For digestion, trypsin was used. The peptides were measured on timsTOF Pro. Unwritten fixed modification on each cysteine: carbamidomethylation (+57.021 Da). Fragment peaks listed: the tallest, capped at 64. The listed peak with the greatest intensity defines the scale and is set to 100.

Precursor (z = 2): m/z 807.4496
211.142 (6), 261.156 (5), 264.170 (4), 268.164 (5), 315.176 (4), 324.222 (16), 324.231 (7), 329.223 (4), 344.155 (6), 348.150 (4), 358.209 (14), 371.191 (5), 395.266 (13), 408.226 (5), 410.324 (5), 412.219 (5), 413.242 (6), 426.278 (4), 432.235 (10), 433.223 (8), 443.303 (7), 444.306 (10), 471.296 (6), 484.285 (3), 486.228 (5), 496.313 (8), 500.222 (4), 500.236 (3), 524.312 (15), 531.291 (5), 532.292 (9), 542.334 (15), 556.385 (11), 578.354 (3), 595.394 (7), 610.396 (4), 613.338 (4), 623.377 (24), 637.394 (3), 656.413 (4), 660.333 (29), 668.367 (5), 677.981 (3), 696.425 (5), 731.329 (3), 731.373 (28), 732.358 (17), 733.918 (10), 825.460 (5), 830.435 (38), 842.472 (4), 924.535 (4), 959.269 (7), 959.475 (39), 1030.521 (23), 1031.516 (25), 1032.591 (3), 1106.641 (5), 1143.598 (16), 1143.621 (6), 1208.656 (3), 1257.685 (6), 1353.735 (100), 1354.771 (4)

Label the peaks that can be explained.
mz,ion
211.142,internal-LP
261.156,b_2
344.155,y_3-17
358.209,b_3
371.191,internal-AEVA
395.266,internal-PLLA
413.242,internal-LAEV
443.303,a_4
471.296,b_4
531.291,y_5
623.377,internal-PLLAEV
637.394,b_6-18
660.333,y_6
668.367,y_13-18(2+)
731.373,y_7
733.918,y_14(2+)
830.435,y_8
959.475,y_9
1030.521,y_10
1031.516,y_10 iso1
1143.598,y_11
1353.735,y_13

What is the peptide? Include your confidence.
FLPLLAEVAEVAEGR
Probability correct: 99%

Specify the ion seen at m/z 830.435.
You are looking at y_8 at m/z 830.435, which corresponds to the last 8 residues (VAEVAEGR), charge 1+.

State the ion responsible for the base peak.
You are looking at y_13 at m/z 1353.735, which corresponds to the last 13 residues (PLLAEVAEVAEGR), charge 1+.